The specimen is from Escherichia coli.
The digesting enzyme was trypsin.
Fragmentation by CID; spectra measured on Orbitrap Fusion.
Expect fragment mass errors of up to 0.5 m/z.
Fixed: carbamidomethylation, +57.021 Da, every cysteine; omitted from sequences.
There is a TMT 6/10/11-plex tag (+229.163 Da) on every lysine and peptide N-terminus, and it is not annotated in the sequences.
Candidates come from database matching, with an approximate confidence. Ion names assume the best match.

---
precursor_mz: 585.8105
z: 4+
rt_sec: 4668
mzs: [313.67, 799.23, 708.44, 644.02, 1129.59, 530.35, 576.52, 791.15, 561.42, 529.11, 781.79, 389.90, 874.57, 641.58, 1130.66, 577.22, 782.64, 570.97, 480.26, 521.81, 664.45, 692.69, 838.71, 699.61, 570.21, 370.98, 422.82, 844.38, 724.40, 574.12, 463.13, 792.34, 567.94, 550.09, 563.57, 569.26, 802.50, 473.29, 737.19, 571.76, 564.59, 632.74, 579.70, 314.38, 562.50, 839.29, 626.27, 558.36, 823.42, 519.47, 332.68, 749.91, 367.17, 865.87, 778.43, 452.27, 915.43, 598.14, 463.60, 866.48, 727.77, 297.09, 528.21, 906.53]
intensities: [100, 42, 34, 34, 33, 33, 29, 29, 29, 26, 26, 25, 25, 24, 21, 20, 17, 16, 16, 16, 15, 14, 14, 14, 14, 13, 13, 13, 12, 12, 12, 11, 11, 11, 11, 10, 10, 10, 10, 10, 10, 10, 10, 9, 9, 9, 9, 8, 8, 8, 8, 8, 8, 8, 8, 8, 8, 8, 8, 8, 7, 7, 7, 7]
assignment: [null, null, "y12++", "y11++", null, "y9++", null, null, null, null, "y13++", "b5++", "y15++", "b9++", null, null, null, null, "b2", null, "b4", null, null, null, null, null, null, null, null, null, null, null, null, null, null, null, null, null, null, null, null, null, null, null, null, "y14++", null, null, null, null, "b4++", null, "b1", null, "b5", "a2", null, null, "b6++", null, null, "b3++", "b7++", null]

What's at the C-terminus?
Residue: arginine (R).

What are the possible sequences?
HILANFENLPVAGEYMHR
Estimated confidence: 0.99
Close rivals: n/a

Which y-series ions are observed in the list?
y9, y11, y12, y13, y14 and y15.

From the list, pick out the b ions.
b1, b2, b3, b4, b5, b6, b7 and b9.

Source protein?
Quinone-dependent D-lactate dehydrogenase (dld, P06149), residues 295 to 312.

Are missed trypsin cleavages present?
Zero missed sites.